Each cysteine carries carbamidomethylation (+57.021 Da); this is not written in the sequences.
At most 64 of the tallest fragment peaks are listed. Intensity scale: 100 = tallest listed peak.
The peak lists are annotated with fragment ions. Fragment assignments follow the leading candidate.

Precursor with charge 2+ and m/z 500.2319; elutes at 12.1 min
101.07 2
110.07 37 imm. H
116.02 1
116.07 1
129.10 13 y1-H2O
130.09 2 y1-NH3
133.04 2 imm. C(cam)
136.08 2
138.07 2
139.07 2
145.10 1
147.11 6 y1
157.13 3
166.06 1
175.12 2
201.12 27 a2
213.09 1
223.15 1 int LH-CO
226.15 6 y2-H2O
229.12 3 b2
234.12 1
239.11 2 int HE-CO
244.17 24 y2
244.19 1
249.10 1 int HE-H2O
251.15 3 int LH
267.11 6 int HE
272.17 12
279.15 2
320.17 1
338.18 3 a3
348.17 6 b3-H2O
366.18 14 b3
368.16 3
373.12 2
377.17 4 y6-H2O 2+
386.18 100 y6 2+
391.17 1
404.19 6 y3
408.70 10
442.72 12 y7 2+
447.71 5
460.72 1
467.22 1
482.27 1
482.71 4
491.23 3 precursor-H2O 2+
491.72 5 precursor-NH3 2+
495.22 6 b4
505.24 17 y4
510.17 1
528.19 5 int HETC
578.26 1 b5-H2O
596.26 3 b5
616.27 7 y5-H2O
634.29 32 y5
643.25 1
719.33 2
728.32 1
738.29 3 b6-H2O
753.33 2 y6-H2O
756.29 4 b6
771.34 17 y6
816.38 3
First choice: DLHETCPK (prob. 99%)
Modifications: only the fixed ones | Formula: C41H66N12O15S | Precursor error: +0.1 ppm | Matched intensity: 84% | Bonds covered: 7 of 7 | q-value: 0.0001

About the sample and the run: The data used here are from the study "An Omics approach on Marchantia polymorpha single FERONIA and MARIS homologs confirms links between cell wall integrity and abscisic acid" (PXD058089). Species sampled: Marchantia polymorpha. The sample: run type: fraction series; material: thallus with rhizoids; pooled conditions: Tak-1, Tak-2, Mpfer-1, Mpmri-1; extract: strong cation exchange fractionation; fraction: SCX fraction 6. The proteins had been digested by trypsin. How were the spectra acquired? On Q Exactive Plus, using HCD.